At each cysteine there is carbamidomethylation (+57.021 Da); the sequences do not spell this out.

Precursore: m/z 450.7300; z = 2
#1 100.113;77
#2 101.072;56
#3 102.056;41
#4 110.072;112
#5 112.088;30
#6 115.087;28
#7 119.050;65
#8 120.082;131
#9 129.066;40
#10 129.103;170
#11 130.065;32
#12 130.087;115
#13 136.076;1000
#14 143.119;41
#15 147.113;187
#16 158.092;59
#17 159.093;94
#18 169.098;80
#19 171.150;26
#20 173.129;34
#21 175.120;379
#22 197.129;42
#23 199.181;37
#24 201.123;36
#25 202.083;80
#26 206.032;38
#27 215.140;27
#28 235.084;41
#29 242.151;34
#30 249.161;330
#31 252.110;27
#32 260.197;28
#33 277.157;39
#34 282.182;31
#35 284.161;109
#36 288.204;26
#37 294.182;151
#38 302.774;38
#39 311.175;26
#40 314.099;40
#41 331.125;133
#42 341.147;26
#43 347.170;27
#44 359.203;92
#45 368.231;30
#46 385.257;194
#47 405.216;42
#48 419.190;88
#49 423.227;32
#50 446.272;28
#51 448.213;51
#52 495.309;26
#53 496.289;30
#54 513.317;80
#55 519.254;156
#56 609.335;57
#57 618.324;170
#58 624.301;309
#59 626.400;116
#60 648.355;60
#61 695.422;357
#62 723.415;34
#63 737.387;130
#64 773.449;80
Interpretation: YLSNEFK
How sure: near certain, 99%
Alternative assignments: -
Mods: none; Calculated monoisotopic mass: 899.4389 Da; Explained intensity: 49%; Bonds covered: 5 of 6; Precursor neutral mass: 899.445 Da; Residues the ladder does not order: S3-N4
Explained peaks: 102.056 E immonium, 120.082 F immonium, 129.103 y1-H2O, 130.087 y1-NH3, 136.076 Y immonium, 147.113 y1, 173.129 internal LS-CO, 201.123 internal LS, 202.083 internal SN, 249.161 a2, 277.157 b2, 294.182 y2, 331.125 internal SNE, 405.216 y3-H2O, 423.227 y3, 519.254 y4-H2O, 624.301 y5, 737.387 y6

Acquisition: The study covers Mus musculus and Rattus norvegicus. For digestion, trypsin was used. Method used for fragmentation: HCD.